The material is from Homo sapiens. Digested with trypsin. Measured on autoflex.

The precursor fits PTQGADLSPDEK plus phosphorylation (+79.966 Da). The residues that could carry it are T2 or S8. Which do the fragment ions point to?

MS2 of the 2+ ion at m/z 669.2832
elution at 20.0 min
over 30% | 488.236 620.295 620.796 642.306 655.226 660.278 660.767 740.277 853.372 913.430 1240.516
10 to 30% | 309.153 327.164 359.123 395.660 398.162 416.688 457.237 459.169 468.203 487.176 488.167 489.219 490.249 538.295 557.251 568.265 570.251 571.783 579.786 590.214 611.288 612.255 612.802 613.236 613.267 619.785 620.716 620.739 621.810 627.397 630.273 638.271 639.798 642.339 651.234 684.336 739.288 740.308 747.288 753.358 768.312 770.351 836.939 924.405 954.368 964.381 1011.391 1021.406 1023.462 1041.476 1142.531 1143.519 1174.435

The assignment to S8 agrees with b6 at 570.251, y5 at 655.226 and y6 at 768.312, while the assignment to T2 does not. The answer is S8, corresponding to PTQGADLS[+79.9663]PDEK.

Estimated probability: 99%
Fragment annotation:
309.153  b3-H2O
327.164  b3
488.236  y4
557.251  y5-H3PO4
570.251  b6
612.255  y11-NH3²⁺
620.295  precursor-H3PO4²⁺
620.796  precursor-H3PO4²⁺ isotope
655.226  y5
660.278  precursor-H2O²⁺
660.767  precursor-NH3²⁺
768.312  y6
913.430  y9-H3PO4
954.368  y8
1011.391  y9
1041.476  y10-H3PO4
1142.531  y11-H3PO4
1174.435  b11-NH3
1240.516  y11